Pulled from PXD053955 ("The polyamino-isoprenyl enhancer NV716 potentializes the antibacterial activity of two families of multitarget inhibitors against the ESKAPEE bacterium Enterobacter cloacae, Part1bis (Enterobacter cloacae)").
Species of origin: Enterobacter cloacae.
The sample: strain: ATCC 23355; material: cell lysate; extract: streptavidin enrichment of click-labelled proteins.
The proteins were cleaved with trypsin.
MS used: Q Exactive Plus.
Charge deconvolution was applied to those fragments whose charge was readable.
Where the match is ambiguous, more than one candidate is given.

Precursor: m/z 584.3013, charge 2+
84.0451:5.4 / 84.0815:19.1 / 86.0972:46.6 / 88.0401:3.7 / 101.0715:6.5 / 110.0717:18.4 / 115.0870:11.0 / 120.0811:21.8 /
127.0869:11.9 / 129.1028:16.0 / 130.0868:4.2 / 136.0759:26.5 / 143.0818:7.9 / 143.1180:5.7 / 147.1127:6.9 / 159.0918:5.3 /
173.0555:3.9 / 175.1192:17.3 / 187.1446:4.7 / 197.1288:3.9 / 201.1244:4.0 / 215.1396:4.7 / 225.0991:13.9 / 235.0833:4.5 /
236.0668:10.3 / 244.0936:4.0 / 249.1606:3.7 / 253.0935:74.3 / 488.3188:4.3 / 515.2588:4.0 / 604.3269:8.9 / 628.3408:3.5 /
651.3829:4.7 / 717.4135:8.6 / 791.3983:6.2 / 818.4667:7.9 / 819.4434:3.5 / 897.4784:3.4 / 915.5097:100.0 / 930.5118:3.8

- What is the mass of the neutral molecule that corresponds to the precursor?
  1166.588 Da. Working: subtract the proton mass 1.00728 from the m/z, then multiply by 2.

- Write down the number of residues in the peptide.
  10 residues in total.

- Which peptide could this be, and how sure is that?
  DHPTIALMNR (prob. 0.99)

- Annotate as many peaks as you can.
  86.0972	imm L/I
88.0401	a1
110.0717	imm H
175.1192	y1
187.1446	int. TI-28
197.1288	int. TI-18
215.1396	int. TI
225.0991	a2
235.0833	b2-18
253.0935	b2
604.3269	y5
717.4135	y6
818.4667	y7
915.5097	y8

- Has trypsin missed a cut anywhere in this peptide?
  None present.

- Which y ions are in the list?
  y1, y5, y6, y7 and y8.